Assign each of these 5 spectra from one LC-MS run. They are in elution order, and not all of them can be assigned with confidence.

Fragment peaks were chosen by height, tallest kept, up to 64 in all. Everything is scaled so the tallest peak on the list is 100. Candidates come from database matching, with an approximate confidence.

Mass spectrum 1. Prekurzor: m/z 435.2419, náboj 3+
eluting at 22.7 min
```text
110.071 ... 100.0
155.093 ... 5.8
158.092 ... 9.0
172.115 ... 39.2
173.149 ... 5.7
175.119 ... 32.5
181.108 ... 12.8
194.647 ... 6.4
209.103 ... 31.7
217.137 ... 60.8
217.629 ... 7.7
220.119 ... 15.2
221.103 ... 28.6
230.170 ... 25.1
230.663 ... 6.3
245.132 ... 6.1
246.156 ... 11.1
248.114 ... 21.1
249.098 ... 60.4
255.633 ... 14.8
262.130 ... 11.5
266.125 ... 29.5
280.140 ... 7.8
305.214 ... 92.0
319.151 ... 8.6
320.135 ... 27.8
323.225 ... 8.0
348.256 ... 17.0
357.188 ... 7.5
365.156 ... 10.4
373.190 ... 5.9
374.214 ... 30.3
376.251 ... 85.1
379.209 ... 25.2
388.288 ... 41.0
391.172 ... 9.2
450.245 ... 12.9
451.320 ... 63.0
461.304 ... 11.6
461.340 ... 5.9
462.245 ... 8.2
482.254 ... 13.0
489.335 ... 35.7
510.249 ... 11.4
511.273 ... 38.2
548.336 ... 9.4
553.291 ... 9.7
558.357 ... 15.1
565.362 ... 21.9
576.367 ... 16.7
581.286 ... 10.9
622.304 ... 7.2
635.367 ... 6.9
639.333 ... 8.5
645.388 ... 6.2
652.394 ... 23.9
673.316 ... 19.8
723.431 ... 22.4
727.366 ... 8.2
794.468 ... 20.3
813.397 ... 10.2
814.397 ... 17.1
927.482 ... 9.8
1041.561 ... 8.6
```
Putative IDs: {"MLQHAASNK(tmtpro)": "confident"}
Mass error: -0.0 ppm
Explained peaks:
```text
110.071 ... 100.0 = imm(H)
155.093 ... 5.8 = n/a
158.092 ... 9.0 = n/a
172.115 ... 39.2 = n/a
173.149 ... 5.7 = n/a
175.119 ... 32.5 = n/a
181.108 ... 12.8 = n/a
194.647 ... 6.4 = n/a
209.103 ... 31.7 = n/a
217.137 ... 60.8 = a2
217.629 ... 7.7 = n/a
220.119 ... 15.2 = n/a
221.103 ... 28.6 = n/a
230.170 ... 25.1 = n/a
230.663 ... 6.3 = n/a
245.132 ... 6.1 = b2
246.156 ... 11.1 = n/a
248.114 ... 21.1 = n/a
249.098 ... 60.4 = n/a
255.633 ... 14.8 = n/a
262.130 ... 11.5 = n/a
266.125 ... 29.5 = n/a
280.140 ... 7.8 = internal HAA
305.214 ... 92.0 = tag ion
319.151 ... 8.6 = n/a
320.135 ... 27.8 = n/a
323.225 ... 8.0 = n/a
348.256 ... 17.0 = n/a
357.188 ... 7.5 = n/a
365.156 ... 10.4 = n/a
373.190 ... 5.9 = b3
374.214 ... 30.3 = n/a
376.251 ... 85.1 = n/a
379.209 ... 25.2 = internal LQH
388.288 ... 41.0 = n/a
391.172 ... 9.2 = n/a
450.245 ... 12.9 = internal LQHA
451.320 ... 63.0 = y1
461.304 ... 11.6 = n/a
461.340 ... 5.9 = n/a
462.245 ... 8.2 = n/a
482.254 ... 13.0 = a4
489.335 ... 35.7 = n/a
510.249 ... 11.4 = b4
511.273 ... 38.2 = n/a
548.336 ... 9.4 = y2-NH3
553.291 ... 9.7 = a5
558.357 ... 15.1 = n/a
565.362 ... 21.9 = y2
576.367 ... 16.7 = n/a
581.286 ... 10.9 = b5
622.304 ... 7.2 = n/a
635.367 ... 6.9 = y3-NH3
639.333 ... 8.5 = n/a
645.388 ... 6.2 = n/a
652.394 ... 23.9 = y3
673.316 ... 19.8 = n/a
723.431 ... 22.4 = y4
727.366 ... 8.2 = n/a
794.468 ... 20.3 = y5
813.397 ... 10.2 = n/a
814.397 ... 17.1 = n/a
927.482 ... 9.8 = n/a
1041.561 ... 8.6 = n/a
```

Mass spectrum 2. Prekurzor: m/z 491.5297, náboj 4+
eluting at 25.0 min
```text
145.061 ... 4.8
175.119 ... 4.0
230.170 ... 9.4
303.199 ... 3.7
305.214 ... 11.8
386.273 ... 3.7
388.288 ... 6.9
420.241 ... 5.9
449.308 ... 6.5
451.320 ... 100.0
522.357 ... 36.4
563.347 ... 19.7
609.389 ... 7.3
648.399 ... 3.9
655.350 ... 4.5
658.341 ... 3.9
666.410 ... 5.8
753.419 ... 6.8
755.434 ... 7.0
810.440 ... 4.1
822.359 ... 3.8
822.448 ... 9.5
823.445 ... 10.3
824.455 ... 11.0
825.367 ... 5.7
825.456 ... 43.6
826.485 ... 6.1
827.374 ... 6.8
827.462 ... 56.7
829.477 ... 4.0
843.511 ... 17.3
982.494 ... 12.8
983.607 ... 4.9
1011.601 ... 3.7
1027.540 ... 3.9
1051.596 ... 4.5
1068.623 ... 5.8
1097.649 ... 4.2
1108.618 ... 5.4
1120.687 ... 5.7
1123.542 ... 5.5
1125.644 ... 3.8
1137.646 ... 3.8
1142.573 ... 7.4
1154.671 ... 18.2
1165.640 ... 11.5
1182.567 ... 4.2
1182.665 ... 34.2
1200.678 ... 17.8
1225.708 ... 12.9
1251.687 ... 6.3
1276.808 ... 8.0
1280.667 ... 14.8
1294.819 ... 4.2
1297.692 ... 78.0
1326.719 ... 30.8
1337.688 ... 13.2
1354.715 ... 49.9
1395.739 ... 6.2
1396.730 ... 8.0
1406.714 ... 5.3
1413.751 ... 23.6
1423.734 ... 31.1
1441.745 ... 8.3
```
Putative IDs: {"(tmtpro)-RRPEPAGGGN(deam)GSAK(tmtpro)": "confident"}
Mass error: +0.2 ppm
Explained peaks:
```text
145.061 ... 4.8 = internal GS
175.119 ... 4.0 = n/a
230.170 ... 9.4 = n/a
303.199 ... 3.7 = n/a
305.214 ... 11.8 = tag ion
386.273 ... 3.7 = n/a
388.288 ... 6.9 = n/a
420.241 ... 5.9 = n/a
449.308 ... 6.5 = n/a
451.320 ... 100.0 = y1
522.357 ... 36.4 = y2
563.347 ... 19.7 = n/a
609.389 ... 7.3 = y3
648.399 ... 3.9 = y4-H2O
655.350 ... 4.5 = n/a
658.341 ... 3.9 = n/a
666.410 ... 5.8 = y4
753.419 ... 6.8 = n/a
755.434 ... 7.0 = n/a
810.440 ... 4.1 = n/a
822.359 ... 3.8 = n/a
822.448 ... 9.5 = n/a
823.445 ... 10.3 = n/a
824.455 ... 11.0 = n/a
825.367 ... 5.7 = n/a
825.456 ... 43.6 = n/a
826.485 ... 6.1 = b4-NH3
827.374 ... 6.8 = n/a
827.462 ... 56.7 = n/a
829.477 ... 4.0 = n/a
843.511 ... 17.3 = b4
982.494 ... 12.8 = n/a
983.607 ... 4.9 = a6
1011.601 ... 3.7 = b6
1027.540 ... 3.9 = n/a
1051.596 ... 4.5 = b7-NH3
1068.623 ... 5.8 = b7
1097.649 ... 4.2 = a8
1108.618 ... 5.4 = b8-NH3
1120.687 ... 5.7 = n/a
1123.542 ... 5.5 = n/a
1125.644 ... 3.8 = b8
1137.646 ... 3.8 = n/a
1142.573 ... 7.4 = n/a
1154.671 ... 18.2 = a9
1165.640 ... 11.5 = b9-NH3
1182.567 ... 4.2 = n/a
1182.665 ... 34.2 = b9
1200.678 ... 17.8 = n/a
1225.708 ... 12.9 = n/a
1251.687 ... 6.3 = n/a
1276.808 ... 8.0 = n/a
1280.667 ... 14.8 = b10-NH3
1294.819 ... 4.2 = n/a
1297.692 ... 78.0 = b10
1326.719 ... 30.8 = a11
1337.688 ... 13.2 = b11-NH3
1354.715 ... 49.9 = b11
1395.739 ... 6.2 = n/a
1396.730 ... 8.0 = n/a
1406.714 ... 5.3 = n/a
1413.751 ... 23.6 = a12
1423.734 ... 31.1 = b12-H2O
1441.745 ... 8.3 = b12
```

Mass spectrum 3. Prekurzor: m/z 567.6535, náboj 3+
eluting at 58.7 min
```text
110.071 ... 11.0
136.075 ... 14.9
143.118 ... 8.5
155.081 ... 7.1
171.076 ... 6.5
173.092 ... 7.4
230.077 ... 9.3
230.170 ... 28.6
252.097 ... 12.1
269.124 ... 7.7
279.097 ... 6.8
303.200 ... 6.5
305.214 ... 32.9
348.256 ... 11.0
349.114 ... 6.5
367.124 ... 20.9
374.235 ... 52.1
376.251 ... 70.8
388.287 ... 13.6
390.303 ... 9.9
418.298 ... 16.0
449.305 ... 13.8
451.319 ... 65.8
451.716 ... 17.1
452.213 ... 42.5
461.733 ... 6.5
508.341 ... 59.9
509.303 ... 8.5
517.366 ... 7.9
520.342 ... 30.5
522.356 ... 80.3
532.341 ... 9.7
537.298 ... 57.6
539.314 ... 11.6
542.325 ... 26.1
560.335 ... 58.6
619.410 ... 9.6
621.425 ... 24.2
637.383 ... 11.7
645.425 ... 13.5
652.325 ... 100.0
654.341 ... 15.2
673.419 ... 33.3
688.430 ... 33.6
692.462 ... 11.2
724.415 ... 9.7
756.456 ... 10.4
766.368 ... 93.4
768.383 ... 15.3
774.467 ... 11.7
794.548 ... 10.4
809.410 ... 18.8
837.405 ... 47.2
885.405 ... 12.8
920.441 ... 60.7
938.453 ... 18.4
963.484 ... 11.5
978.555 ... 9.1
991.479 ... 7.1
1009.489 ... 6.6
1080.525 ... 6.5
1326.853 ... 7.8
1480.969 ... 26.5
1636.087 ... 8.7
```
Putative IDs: {"(tmtpro)-APSLTSDSEGK(tmtpro) at M+1": "confident"}
Explained peaks:
```text
110.071 ... 11.0 = n/a
136.075 ... 14.9 = n/a
143.118 ... 8.5 = n/a
155.081 ... 7.1 = n/a
171.076 ... 6.5 = n/a
173.092 ... 7.4 = n/a
230.077 ... 9.3 = n/a
230.170 ... 28.6 = n/a
252.097 ... 12.1 = n/a
269.124 ... 7.7 = n/a
279.097 ... 6.8 = n/a
303.200 ... 6.5 = n/a
305.214 ... 32.9 = tag ion
348.256 ... 11.0 = a1
349.114 ... 6.5 = n/a
367.124 ... 20.9 = n/a
374.235 ... 52.1 = n/a
376.251 ... 70.8 = b1
388.287 ... 13.6 = n/a
390.303 ... 9.9 = n/a
418.298 ... 16.0 = n/a
449.305 ... 13.8 = n/a
451.319 ... 65.8 = y1
451.716 ... 17.1 = n/a
452.213 ... 42.5 = n/a
461.733 ... 6.5 = n/a
508.341 ... 59.9 = y2
509.303 ... 8.5 = n/a
517.366 ... 7.9 = n/a
520.342 ... 30.5 = n/a
522.356 ... 80.3 = n/a
532.341 ... 9.7 = a3
537.298 ... 57.6 = n/a
539.314 ... 11.6 = n/a
542.325 ... 26.1 = b3-H2O
560.335 ... 58.6 = b3
619.410 ... 9.6 = n/a
621.425 ... 24.2 = n/a
637.383 ... 11.7 = y3
645.425 ... 13.5 = a4
652.325 ... 100.0 = n/a
654.341 ... 15.2 = y10-NH3(2+)
673.419 ... 33.3 = b4
688.430 ... 33.6 = n/a
692.462 ... 11.2 = n/a
724.415 ... 9.7 = y4
756.456 ... 10.4 = b5-H2O
766.368 ... 93.4 = n/a
768.383 ... 15.3 = n/a
774.467 ... 11.7 = b5
794.548 ... 10.4 = n/a
809.410 ... 18.8 = n/a
837.405 ... 47.2 = n/a
885.405 ... 12.8 = n/a
920.441 ... 60.7 = n/a
938.453 ... 18.4 = n/a
963.484 ... 11.5 = n/a
978.555 ... 9.1 = n/a
991.479 ... 7.1 = n/a
1009.489 ... 6.6 = n/a
1080.525 ... 6.5 = n/a
1326.853 ... 7.8 = n/a
1480.969 ... 26.5 = n/a
1636.087 ... 8.7 = n/a
```

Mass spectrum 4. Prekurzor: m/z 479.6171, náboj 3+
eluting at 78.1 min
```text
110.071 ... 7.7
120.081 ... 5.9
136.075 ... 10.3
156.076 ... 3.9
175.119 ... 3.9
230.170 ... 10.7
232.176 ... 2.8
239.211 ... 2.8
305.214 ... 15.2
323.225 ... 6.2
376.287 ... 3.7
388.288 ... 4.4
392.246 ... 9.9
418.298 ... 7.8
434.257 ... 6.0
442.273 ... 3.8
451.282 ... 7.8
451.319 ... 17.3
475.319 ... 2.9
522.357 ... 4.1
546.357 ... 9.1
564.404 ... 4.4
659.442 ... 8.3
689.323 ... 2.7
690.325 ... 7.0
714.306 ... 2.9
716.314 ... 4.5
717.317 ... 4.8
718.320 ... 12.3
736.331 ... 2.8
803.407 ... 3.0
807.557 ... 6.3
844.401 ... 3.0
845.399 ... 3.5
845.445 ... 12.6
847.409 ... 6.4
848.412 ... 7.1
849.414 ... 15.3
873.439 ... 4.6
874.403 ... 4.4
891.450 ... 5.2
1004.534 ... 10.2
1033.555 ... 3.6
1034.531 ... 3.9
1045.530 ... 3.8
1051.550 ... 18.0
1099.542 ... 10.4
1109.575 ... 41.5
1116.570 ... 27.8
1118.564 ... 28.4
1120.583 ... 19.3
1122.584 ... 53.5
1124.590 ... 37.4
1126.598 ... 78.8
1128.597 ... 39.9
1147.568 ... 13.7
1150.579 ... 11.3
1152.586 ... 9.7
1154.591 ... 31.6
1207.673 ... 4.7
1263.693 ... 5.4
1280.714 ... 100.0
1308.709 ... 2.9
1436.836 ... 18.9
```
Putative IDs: {"(tmtpro)-VFGNEIK(tmtpro) plus a sodium ion in place of a proton (+21.982 Da), site not determined": "unlikely", "(tmtpro)-HESGASIK(tmtpro)": "unlikely"}
Another sequence also explains some of the peaks.
Explained peaks (first sequence):
```text
110.071 ... 7.7 = n/a
120.081 ... 5.9 = imm(F)
136.075 ... 10.3 = n/a
156.076 ... 3.9 = n/a
175.119 ... 3.9 = n/a
230.170 ... 10.7 = n/a
232.176 ... 2.8 = n/a
239.211 ... 2.8 = n/a
305.214 ... 15.2 = tag ion
323.225 ... 6.2 = n/a
376.287 ... 3.7 = a1
388.288 ... 4.4 = n/a
392.246 ... 9.9 = n/a
418.298 ... 7.8 = n/a
434.257 ... 6.0 = n/a
442.273 ... 3.8 = n/a
451.282 ... 7.8 = n/a
451.319 ... 17.3 = y1
475.319 ... 2.9 = n/a
522.357 ... 4.1 = n/a
546.357 ... 9.1 = n/a
564.404 ... 4.4 = y2
659.442 ... 8.3 = n/a
689.323 ... 2.7 = n/a
690.325 ... 7.0 = n/a
714.306 ... 2.9 = n/a
716.314 ... 4.5 = n/a
717.317 ... 4.8 = n/a
718.320 ... 12.3 = n/a
736.331 ... 2.8 = n/a
803.407 ... 3.0 = n/a
807.557 ... 6.3 = n/a
844.401 ... 3.0 = n/a
845.399 ... 3.5 = n/a
845.445 ... 12.6 = a5
847.409 ... 6.4 = n/a
848.412 ... 7.1 = n/a
849.414 ... 15.3 = n/a
873.439 ... 4.6 = b5
874.403 ... 4.4 = n/a
891.450 ... 5.2 = n/a
1004.534 ... 10.2 = n/a
1033.555 ... 3.6 = y6
1034.531 ... 3.9 = n/a
1045.530 ... 3.8 = n/a
1051.550 ... 18.0 = n/a
1099.542 ... 10.4 = n/a
1109.575 ... 41.5 = n/a
1116.570 ... 27.8 = n/a
1118.564 ... 28.4 = n/a
1120.583 ... 19.3 = n/a
1122.584 ... 53.5 = n/a
1124.590 ... 37.4 = n/a
1126.598 ... 78.8 = n/a
1128.597 ... 39.9 = n/a
1147.568 ... 13.7 = n/a
1150.579 ... 11.3 = n/a
1152.586 ... 9.7 = n/a
1154.591 ... 31.6 = n/a
1207.673 ... 4.7 = n/a
1263.693 ... 5.4 = n/a
1280.714 ... 100.0 = n/a
1308.709 ... 2.9 = n/a
1436.836 ... 18.9 = prec
```

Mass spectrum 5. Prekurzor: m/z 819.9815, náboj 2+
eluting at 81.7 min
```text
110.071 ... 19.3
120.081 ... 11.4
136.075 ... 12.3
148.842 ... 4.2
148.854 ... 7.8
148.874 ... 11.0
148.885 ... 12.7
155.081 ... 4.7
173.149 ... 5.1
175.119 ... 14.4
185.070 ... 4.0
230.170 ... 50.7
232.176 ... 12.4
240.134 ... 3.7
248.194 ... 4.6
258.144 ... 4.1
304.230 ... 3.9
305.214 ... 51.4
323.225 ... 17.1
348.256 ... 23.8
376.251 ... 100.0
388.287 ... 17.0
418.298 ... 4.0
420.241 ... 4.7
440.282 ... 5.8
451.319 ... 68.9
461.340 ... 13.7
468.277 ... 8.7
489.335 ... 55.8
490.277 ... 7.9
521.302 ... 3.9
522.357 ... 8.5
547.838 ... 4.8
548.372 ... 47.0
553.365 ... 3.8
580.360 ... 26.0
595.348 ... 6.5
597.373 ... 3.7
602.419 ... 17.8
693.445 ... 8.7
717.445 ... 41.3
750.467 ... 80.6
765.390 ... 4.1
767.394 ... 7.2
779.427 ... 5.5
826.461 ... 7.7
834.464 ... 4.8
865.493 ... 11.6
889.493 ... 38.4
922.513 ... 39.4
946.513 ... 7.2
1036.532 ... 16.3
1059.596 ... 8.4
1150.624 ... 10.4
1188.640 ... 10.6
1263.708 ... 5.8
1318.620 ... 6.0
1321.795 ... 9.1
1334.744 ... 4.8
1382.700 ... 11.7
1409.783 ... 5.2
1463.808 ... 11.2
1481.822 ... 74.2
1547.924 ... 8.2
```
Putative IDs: {"(tmtpro)-AILDGN(deam)GLEK(tmtpro)": "confident"}
Mass error: -0.1 ppm
Explained peaks:
```text
110.071 ... 19.3 = n/a
120.081 ... 11.4 = n/a
136.075 ... 12.3 = n/a
148.842 ... 4.2 = n/a
148.854 ... 7.8 = n/a
148.874 ... 11.0 = n/a
148.885 ... 12.7 = n/a
155.081 ... 4.7 = n/a
173.149 ... 5.1 = n/a
175.119 ... 14.4 = n/a
185.070 ... 4.0 = n/a
230.170 ... 50.7 = n/a
232.176 ... 12.4 = n/a
240.134 ... 3.7 = n/a
248.194 ... 4.6 = n/a
258.144 ... 4.1 = n/a
304.230 ... 3.9 = n/a
305.214 ... 51.4 = tag ion
323.225 ... 17.1 = n/a
348.256 ... 23.8 = a1
376.251 ... 100.0 = b1
388.287 ... 17.0 = n/a
418.298 ... 4.0 = n/a
420.241 ... 4.7 = n/a
440.282 ... 5.8 = n/a
451.319 ... 68.9 = y1
461.340 ... 13.7 = a2
468.277 ... 8.7 = n/a
489.335 ... 55.8 = b2
490.277 ... 7.9 = n/a
521.302 ... 3.9 = n/a
522.357 ... 8.5 = n/a
547.838 ... 4.8 = n/a
548.372 ... 47.0 = n/a
553.365 ... 3.8 = n/a
580.360 ... 26.0 = y2
595.348 ... 6.5 = n/a
597.373 ... 3.7 = n/a
602.419 ... 17.8 = b3
693.445 ... 8.7 = y3
717.445 ... 41.3 = b4
750.467 ... 80.6 = y4
765.390 ... 4.1 = n/a
767.394 ... 7.2 = n/a
779.427 ... 5.5 = n/a
826.461 ... 7.7 = n/a
834.464 ... 4.8 = n/a
865.493 ... 11.6 = y5
889.493 ... 38.4 = b6
922.513 ... 39.4 = y6
946.513 ... 7.2 = b7
1036.532 ... 16.3 = n/a
1059.596 ... 8.4 = b8
1150.624 ... 10.4 = y8
1188.640 ... 10.6 = b9
1263.708 ... 5.8 = y9
1318.620 ... 6.0 = n/a
1321.795 ... 9.1 = n/a
1334.744 ... 4.8 = n/a
1382.700 ... 11.7 = n/a
1409.783 ... 5.2 = n/a
1463.808 ... 11.2 = n/a
1481.822 ... 74.2 = n/a
1547.924 ... 8.2 = n/a
```

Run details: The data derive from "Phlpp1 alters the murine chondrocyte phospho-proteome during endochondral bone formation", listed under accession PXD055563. Sample organism: Mus musculus. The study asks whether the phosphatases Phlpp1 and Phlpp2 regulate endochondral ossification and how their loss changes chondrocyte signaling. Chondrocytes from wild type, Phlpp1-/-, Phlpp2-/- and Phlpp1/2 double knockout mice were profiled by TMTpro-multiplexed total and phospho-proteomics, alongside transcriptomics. Proteins were subjected to digestion with trypsin. Acquisition was done on Orbitrap Fusion Lumos.